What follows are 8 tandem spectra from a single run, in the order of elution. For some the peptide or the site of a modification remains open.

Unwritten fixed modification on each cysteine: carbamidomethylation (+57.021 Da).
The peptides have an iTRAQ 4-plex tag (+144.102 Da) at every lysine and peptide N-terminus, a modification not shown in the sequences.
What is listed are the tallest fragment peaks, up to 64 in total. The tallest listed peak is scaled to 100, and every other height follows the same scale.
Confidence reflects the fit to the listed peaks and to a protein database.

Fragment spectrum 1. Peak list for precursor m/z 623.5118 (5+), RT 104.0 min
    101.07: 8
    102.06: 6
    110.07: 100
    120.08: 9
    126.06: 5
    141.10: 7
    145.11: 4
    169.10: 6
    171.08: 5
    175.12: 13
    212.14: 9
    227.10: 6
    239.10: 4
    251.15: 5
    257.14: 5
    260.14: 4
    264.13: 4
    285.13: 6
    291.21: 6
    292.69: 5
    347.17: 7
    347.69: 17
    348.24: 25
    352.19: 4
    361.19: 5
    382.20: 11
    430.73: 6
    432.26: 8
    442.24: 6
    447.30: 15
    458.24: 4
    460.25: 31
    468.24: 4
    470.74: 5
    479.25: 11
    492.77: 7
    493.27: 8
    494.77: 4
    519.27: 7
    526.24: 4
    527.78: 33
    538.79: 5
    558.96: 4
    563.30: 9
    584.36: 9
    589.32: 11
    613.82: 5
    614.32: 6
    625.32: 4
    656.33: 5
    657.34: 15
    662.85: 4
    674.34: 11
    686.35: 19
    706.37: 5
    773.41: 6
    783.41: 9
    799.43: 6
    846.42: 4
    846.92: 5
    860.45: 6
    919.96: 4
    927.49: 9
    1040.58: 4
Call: DSLPELQLHFSPGHSTAPPPS[Phospho]PHRER (90%)
Monoisotopic mass: 3112.5002 Da
Intensity explained: 72%
What each peak is: 101.07: imm(Q) | 102.06: imm(E) | 110.07: imm(H) | 120.08: imm(F) | 141.10: int(AP-CO) | 145.11: intact tag | 169.10: int(AP) | 175.12: y1 | 227.10: int(PE) | 251.15: int(LH) | 257.14: int(HF-CO) | 260.14: b1 | 285.13: int(HF) | 347.17: b2 | 347.69: y5²⁺ | 382.20: y6-H3PO4²⁺ | 430.73: y7-H3PO4²⁺ | 432.26: a3 | 442.24: b3-H2O | 460.25: b3 | 468.24: int(PELQ) | 479.25: y8-H3PO4²⁺ | 527.78: y9-H3PO4²⁺ | 563.30: y10-H3PO4²⁺ | 589.32: b9²⁺ | 613.82: y11-H3PO4²⁺ | 614.32: y11-H3PO4²⁺ isotope | 657.34: y12-H3PO4²⁺ | 662.85: b10²⁺ | 686.35: b5 | 706.37: b11²⁺ | 783.41: b13²⁺ | 799.43: b6 | 846.42: y16-H3PO4²⁺ | 846.92: y16-H3PO4²⁺ isotope | 860.45: y7-H3PO4 | 919.96: y17-H3PO4²⁺ | 927.49: b7 | 1040.58: b8

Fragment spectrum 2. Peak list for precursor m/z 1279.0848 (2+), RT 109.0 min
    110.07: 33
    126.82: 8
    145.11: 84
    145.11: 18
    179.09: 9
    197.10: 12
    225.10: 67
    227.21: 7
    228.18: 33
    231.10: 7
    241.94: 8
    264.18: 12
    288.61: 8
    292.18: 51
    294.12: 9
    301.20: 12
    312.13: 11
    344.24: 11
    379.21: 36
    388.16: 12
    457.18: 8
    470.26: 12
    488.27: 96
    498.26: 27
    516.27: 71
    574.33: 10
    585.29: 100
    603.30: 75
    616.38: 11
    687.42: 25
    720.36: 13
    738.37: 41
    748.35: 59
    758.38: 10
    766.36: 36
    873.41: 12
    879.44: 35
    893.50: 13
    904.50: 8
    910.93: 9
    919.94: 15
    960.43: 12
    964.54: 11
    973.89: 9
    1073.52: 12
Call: FSHSYLSDS[Phospho]DTEAKLTETSA (40%) / FSHSYLS[Phospho]DSDTEAKLTETSA (40%) / FSHSYLSDSDT[Phospho]EAKLTETSA (5%)
What each peak is, assuming the first: 110.07: imm(H) | 145.11: intact tag | 197.10: int(SH-CO) | 225.10: int(SH) | 231.10: int(TE) | 264.18: a1 | 292.18: b1 | 294.12: int(SHS-H2O) | 312.13: int(SHS) | 344.24: int(AK) | 379.21: b2 | 388.16: int(HSY) | 488.27: a3 | 498.26: b3-H2O | 516.27: b3 | 574.33: int(TEAK) | 585.29: b4-H2O | 603.30: b4 | 616.38: int(KLTE) | 738.37: a5 | 748.35: b5-H2O | 766.36: b5 | 879.44: b6 | 893.50: y7 | 919.94: b14-H3PO4²⁺ | 964.54: y8

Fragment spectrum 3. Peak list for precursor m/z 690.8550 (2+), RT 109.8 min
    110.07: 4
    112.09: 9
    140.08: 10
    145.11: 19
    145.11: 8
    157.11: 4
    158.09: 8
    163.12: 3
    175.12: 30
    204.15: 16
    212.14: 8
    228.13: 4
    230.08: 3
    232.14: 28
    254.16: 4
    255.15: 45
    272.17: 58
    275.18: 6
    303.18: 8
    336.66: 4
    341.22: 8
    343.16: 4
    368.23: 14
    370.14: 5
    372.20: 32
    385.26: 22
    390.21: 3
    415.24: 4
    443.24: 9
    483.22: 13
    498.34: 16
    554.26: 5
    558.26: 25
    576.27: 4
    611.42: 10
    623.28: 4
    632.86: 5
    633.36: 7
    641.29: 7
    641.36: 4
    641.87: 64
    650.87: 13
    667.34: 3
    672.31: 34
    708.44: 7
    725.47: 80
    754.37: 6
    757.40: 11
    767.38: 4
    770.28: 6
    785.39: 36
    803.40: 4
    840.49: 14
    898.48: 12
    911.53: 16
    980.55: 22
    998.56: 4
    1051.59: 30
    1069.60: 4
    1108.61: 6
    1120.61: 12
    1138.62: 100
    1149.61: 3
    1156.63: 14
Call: SAS[Phospho]ADNLILPR (99%)
Monoisotopic mass: 1379.6932 Da
Intensity explained: 72%
What each peak is: 112.09: imm(R-NH3) | 145.11: intact tag | 157.11: y1-H2O | 158.09: y1-NH3 | 175.12: y1 | 204.15: a1 | 228.13: int(NL) | 230.08: int(DN) | 232.14: b1 | 254.16: y2-H2O | 255.15: y2-NH3 | 272.17: y2 | 275.18: a2 | 303.18: b2 | 341.22: int(NLI) | 343.16: int(DNL) | 368.23: y3-NH3 | 372.20: b3-H3PO4 | 385.26: y3 | 443.24: b4-H3PO4 | 498.34: y4 | 558.26: b5-H3PO4 | 611.42: y5 | 641.87: precursor-H3PO4²⁺ | 672.31: b6-H3PO4 | 708.44: y6-NH3 | 725.47: y6 | 770.28: b6 | 785.39: b7-H3PO4 | 840.49: y7 | 898.48: b8-H3PO4 | 911.53: y8 | 980.55: y9-H3PO4 | 1051.59: y10-H3PO4 | 1108.61: b10-H3PO4

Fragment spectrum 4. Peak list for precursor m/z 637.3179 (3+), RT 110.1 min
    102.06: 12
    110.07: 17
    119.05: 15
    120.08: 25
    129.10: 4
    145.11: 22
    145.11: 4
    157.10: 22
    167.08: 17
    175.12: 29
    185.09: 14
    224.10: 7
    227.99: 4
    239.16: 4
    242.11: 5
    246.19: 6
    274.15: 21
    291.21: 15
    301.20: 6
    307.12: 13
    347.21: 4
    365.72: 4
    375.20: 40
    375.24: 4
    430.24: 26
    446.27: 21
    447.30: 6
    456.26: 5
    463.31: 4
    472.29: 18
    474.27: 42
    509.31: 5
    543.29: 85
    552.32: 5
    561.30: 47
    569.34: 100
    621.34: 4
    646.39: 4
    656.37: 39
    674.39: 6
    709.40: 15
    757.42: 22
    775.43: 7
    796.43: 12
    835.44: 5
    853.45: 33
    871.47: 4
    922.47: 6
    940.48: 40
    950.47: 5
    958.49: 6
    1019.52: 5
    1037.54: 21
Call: ETVSLTPSGSAS[Phospho]PPSLR (99%)
Monoisotopic mass: 1908.9316 Da
Intensity explained: 79%
What each peak is: 102.06: imm(E) | 145.11: intact tag | 157.10: int(PS-CO) | 167.08: int(PS-H2O) | 175.12: y1 | 185.09: int(PS) | 224.10: int(PSG-H2O) | 242.11: int(PSG) | 274.15: b1 | 347.21: a2 | 375.20: b2 | 375.24: y3 | 446.27: a3 | 456.26: b3-H2O | 472.29: y4 | 474.27: b3 | 543.29: b4-H2O | 552.32: y5-NH3 | 561.30: b4 | 569.34: y5 | 646.39: a5 | 656.37: b5-H2O | 674.39: b5 | 709.40: y7-H3PO4 | 757.42: b6-H2O | 775.43: b6 | 796.43: y8-H3PO4 | 853.45: y9-H3PO4 | 940.48: y10-H3PO4 | 1037.54: y11-H3PO4

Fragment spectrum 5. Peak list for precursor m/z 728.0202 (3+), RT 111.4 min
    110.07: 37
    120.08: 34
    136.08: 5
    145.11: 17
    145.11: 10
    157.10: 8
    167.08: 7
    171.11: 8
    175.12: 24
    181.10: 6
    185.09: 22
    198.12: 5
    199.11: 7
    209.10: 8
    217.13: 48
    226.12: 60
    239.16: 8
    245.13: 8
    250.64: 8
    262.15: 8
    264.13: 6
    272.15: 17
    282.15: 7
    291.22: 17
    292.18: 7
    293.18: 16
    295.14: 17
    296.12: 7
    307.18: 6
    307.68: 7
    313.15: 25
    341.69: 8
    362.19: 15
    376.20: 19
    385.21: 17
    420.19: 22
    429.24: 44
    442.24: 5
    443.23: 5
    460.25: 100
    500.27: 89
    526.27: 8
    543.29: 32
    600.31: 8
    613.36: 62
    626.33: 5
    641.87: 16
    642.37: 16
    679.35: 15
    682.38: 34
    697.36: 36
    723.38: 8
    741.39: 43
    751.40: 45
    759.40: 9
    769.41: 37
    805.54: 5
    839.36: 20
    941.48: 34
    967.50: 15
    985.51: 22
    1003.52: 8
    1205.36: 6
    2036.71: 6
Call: FHALSSPQSPFPTT[Phospho]PTSR (85%) / FHALS[Phospho]SPQSPFPTTPTSR (10%)
Monoisotopic mass: 2181.0378 Da
Intensity explained: 69%
What each peak is, assuming the first: 110.07: imm(H) | 120.08: imm(F) | 145.11: intact tag | 157.10: int(SP-CO) | 167.08: int(SP-H2O) | 171.11: int(PT-CO) | 175.12: y1 | 181.10: int(PT-H2O) | 185.09: int(SP) | 198.12: int(PQ-CO) | 199.11: int(PT) | 209.10: int(HA) | 226.12: int(PQ) | 245.13: y2-NH3 | 250.64: b3²⁺ | 262.15: y2 | 272.15: y5-H3PO4²⁺ | 292.18: b1 | 295.14: int(SPQ-H2O) | 307.18: b4²⁺ | 313.15: int(SPQ) | 341.69: b5-H2O²⁺ | 385.21: b6-H2O²⁺ | 420.19: y7²⁺ | 429.24: b2 | 442.24: y4-H2O | 443.23: y4-NH3 | 460.25: y4 | 500.27: b3 | 543.29: y5-H3PO4 | 613.36: b4 | 682.38: b5-H2O | 741.39: y7-H3PO4 | 769.41: b6-H2O | 839.36: y7 | 985.51: y9-H3PO4

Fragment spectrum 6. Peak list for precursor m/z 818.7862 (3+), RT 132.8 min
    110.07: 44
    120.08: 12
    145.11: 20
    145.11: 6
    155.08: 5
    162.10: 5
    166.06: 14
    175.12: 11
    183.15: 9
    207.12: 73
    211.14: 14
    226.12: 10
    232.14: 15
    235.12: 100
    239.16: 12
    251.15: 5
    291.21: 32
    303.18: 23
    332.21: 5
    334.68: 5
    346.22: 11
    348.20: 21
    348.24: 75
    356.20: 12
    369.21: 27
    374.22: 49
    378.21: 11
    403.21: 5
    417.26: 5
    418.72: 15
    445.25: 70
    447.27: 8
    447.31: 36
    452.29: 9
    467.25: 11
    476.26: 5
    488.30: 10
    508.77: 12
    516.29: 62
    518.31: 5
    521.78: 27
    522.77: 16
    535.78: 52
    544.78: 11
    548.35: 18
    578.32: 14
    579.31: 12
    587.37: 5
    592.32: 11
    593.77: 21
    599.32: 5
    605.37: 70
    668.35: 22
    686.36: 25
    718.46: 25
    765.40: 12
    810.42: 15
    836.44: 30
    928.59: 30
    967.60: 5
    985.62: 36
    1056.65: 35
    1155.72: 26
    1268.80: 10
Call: SAAAATS[Phospho]PAPHLVAGPLLGTVGK (85%) / SAAAAT[Phospho]SPAPHLVAGPLLGTVGK (15%)
Monoisotopic mass: 2453.3287 Da
Intensity explained: 73%
What each peak is, assuming the first: 110.07: imm(H) | 145.11: intact tag | 155.08: int(GP) | 183.15: int(PL-CO) | 207.12: int(PH-CO) | 211.14: int(PL) | 226.12: int(AGP) | 232.14: b1 | 235.12: int(PH) | 251.15: int(HL) | 291.21: y1 | 303.18: b2 | 346.22: a3 | 348.20: int(PHL) | 348.24: y2 | 374.22: b3 | 403.21: int(PAPH) | 417.26: a4 | 445.25: b4 | 447.27: int(PHLV) | 447.31: y3 | 488.30: a5 | 516.29: b5 | 518.31: int(PHLVA) | 544.78: b11-H3PO4²⁺ | 548.35: y4 | 587.37: y5-H2O | 593.77: b11²⁺ | 599.32: b6-H2O | 605.37: y5 | 686.36: b7-H3PO4 | 718.46: y6 | 928.59: y8 | 967.60: y9-H2O | 985.62: y9 | 1056.65: y10 | 1155.72: y11 | 1268.80: y12

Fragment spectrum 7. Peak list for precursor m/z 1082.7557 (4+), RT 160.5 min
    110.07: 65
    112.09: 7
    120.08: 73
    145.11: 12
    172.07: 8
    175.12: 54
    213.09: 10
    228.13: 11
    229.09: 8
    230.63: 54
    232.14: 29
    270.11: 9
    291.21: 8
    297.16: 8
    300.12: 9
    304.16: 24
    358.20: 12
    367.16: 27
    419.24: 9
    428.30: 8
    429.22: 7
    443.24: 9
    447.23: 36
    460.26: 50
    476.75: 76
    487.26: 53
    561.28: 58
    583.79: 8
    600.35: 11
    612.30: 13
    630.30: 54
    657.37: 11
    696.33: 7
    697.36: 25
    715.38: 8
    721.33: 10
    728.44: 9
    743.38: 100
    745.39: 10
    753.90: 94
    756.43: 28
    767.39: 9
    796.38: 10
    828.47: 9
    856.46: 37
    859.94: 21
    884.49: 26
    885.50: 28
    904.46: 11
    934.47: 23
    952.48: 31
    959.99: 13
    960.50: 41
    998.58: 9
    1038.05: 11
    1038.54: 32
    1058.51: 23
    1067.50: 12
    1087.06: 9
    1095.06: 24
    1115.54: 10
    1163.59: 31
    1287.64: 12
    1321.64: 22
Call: SSQNS[Phospho]LLSDGFGNGVAEDHNGVLSPDLGLGVDTLYDRER (90%)
Monoisotopic mass: 4327.0152 Da
Intensity explained: 74%
What each peak is: 110.07: imm(H) | 112.09: imm(R-NH3) | 120.08: imm(F) | 145.11: intact tag | 172.07: int(GN) | 175.12: y1 | 213.09: int(PD) | 228.13: int(GVA) | 229.09: int(GNG) | 230.63: y3²⁺ | 232.14: b1 | 300.12: int(SPD) | 304.16: y2 | 419.24: a3 | 429.22: b3-H2O | 443.24: y3-NH3 | 447.23: b3 | 460.26: y3 | 476.75: y7²⁺ | 561.28: b4 | 583.79: y9²⁺ | 612.30: y10²⁺ | 630.30: b5-H3PO4 | 697.36: y12²⁺ | 721.33: y5-NH3 | 743.38: b6-H3PO4 | 745.39: y13-NH3²⁺ | 753.90: y13²⁺ | 856.46: b7-H3PO4 | 859.94: y15²⁺ | 934.47: y7-H2O | 952.48: y7 | 959.99: y17²⁺ | 1038.05: y19²⁺ | 1058.51: b9-H3PO4 | 1067.50: y8 | 1095.06: y20²⁺ | 1115.54: b10-H3PO4 | 1163.59: y21²⁺

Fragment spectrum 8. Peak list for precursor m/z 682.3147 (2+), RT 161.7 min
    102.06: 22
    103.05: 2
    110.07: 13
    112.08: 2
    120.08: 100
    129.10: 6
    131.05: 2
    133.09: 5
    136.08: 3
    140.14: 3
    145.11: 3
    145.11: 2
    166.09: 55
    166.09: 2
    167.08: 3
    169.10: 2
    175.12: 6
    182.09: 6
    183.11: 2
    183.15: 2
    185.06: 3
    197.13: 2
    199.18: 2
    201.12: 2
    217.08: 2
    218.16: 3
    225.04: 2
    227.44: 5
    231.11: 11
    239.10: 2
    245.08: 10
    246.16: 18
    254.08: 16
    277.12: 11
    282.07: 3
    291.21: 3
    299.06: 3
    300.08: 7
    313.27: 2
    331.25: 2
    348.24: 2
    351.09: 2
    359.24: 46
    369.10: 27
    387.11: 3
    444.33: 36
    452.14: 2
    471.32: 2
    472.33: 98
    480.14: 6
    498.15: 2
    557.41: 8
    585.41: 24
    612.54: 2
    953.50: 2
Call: TLLLSS[Phospho]DDEF (50%) / TLLLS[Phospho]SDDEF (45%)
What each peak is, assuming the first: 102.06: imm(E) | 120.08: imm(F) | 145.11: intact tag | 166.09: y1 | 183.11: int(LS-H2O) | 201.12: int(LS) | 217.08: int(DE-CO) | 218.16: a1 | 245.08: int(DE) | 246.16: b1 | 277.12: y2-H2O | 331.25: a2 | 359.24: b2 | 444.33: a3 | 472.33: b3 | 557.41: a4 | 585.41: b4

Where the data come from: The sample was obtained from Mus musculus. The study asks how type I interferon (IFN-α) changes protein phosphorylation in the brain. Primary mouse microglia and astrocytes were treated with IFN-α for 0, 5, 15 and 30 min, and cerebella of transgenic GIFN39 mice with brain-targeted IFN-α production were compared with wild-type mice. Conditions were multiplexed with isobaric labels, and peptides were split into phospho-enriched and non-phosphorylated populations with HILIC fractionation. Sample details: material: primary astrocytes; extract: singly phosphorylated peptides; fraction: 2. The enzyme used for digestion was trypsin. MS/MS acquired on Q Exactive.